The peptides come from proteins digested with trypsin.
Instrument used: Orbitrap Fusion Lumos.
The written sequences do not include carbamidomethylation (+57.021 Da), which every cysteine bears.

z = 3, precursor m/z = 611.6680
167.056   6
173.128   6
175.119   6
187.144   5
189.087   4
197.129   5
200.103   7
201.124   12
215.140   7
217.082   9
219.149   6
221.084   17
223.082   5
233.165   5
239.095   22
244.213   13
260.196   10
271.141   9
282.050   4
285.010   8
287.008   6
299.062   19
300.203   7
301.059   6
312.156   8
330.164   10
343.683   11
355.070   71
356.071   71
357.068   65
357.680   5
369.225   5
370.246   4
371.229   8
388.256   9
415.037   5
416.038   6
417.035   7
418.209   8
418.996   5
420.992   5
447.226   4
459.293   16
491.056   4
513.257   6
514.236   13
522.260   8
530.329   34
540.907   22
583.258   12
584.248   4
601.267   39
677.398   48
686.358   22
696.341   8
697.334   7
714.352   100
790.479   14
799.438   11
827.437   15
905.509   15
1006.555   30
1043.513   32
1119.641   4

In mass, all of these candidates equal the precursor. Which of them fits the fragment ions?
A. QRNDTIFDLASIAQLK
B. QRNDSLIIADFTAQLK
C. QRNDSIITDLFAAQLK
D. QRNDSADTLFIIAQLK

It is C, QRNDSIITDLFAAQLK. Matched b and y ions by option: 4 for A, 10 for B, 16 for C and 5 for D.

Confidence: high, 99%
Identified fragments: 173.128 = int SI-CO; 187.144 = int IT-CO; 189.087 = int TD-CO; 197.129 = int IT-H2O; 200.103 = int AQ; 201.124 = int SI; 215.140 = int IT; 217.082 = int TD; 260.196 = y2; 271.141 = int AAQ; 312.156 = int ITD-H2O; 330.164 = int ITD; 357.680 = b6²⁺; 370.246 = y3-H2O; 371.229 = y3-NH3; 388.256 = y3; 418.209 = int FAAQ; 447.226 = int DLFA; 459.293 = y4; 513.257 = b9-H2O²⁺; 514.236 = b4; 522.260 = b9²⁺; 530.329 = y5; 583.258 = b5-H2O; 584.248 = b5-NH3; 601.267 = b5; 677.398 = y6; 686.358 = a6; 696.341 = b6-H2O; 714.352 = b6; 790.479 = y7; 799.438 = a7; 827.437 = b7; 905.509 = y8; 1006.555 = y9; 1043.513 = b9; 1119.641 = y10